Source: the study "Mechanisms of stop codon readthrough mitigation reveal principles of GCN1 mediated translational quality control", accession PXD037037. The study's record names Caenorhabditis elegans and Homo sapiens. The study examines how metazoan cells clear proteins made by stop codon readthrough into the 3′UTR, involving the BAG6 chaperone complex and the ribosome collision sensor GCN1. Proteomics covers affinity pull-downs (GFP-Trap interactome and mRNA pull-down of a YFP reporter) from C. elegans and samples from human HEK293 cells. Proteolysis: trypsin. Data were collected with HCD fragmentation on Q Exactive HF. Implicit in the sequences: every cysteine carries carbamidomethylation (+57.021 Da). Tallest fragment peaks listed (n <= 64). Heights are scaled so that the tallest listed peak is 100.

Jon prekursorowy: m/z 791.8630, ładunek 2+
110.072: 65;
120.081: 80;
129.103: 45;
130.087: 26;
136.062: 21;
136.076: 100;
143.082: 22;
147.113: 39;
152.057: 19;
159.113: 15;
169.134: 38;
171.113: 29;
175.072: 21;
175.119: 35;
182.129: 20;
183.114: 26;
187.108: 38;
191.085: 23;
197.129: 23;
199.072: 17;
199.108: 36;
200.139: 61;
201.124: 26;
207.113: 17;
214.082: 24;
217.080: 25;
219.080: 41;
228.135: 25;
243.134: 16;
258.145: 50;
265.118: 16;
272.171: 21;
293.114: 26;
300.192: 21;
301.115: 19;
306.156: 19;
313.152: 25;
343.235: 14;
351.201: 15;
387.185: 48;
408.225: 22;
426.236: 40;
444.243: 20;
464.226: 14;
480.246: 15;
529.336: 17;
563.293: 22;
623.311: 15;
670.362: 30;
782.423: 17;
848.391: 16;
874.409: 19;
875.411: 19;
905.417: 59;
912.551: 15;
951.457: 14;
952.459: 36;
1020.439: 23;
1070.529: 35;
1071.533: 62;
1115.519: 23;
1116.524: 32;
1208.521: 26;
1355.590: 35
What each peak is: 175.12 (y1+ +R), 848.39 (y7+), 905.42 (y8+ +G), 1020.44 (y9+ +D), 1208.52 (y11+ +ST), 1355.59 (y12+ +F), 228.14 (b2+ +QV), 200.14 (a2+), 120.08 (Imm-F)
Proposed peptides:
* QVFSTDGPCIN(+0.98)STR 65%
* something else 35%
Precursor neutral mass: 1581.711 Da